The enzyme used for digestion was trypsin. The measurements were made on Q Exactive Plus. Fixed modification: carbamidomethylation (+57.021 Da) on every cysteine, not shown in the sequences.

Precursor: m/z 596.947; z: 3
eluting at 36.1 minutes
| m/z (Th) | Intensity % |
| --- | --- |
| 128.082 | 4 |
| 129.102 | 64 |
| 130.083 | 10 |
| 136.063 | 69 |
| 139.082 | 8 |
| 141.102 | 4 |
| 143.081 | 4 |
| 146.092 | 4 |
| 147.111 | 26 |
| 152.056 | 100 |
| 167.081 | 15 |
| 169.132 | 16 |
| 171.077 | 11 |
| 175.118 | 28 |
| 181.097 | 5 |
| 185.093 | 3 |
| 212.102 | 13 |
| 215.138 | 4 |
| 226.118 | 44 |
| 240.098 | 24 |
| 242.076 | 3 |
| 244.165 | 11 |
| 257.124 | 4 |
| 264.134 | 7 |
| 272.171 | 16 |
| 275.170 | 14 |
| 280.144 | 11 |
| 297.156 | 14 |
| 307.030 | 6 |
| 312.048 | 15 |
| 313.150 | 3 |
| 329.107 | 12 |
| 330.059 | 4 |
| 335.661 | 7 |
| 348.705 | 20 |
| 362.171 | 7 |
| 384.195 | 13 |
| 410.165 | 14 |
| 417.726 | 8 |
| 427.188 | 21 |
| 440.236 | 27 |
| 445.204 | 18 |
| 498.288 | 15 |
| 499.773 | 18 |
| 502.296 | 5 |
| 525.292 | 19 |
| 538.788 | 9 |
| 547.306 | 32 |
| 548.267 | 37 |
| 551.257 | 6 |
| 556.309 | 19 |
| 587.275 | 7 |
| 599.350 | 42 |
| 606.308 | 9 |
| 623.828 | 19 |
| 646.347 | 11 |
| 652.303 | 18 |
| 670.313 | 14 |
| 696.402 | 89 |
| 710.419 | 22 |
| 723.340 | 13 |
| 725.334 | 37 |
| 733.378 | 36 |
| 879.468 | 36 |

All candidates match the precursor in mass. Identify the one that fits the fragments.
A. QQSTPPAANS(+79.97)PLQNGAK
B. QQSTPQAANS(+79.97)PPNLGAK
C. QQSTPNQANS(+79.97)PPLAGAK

B fits best.

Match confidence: 0.99
Peak labels: 129.10 [y1-H2O], 147.11 [y1], 240.10 [b2-NH3], 257.12 [b2], 275.17 [y3], 297.16 [internal PQA], 348.71 [y7^2], 427.19 [b4-H2O], 440.24 [y9-H3PO4^2], 445.20 [b4], 502.30 [y5], 551.26 [y11-H2O^2], 599.35 [y6], 623.83 [y13-H3PO4^2], 652.30 [b6-H2O], 670.31 [b6], 696.40 [y7], 723.34 [y14^2], 879.47 [y9-H3PO4]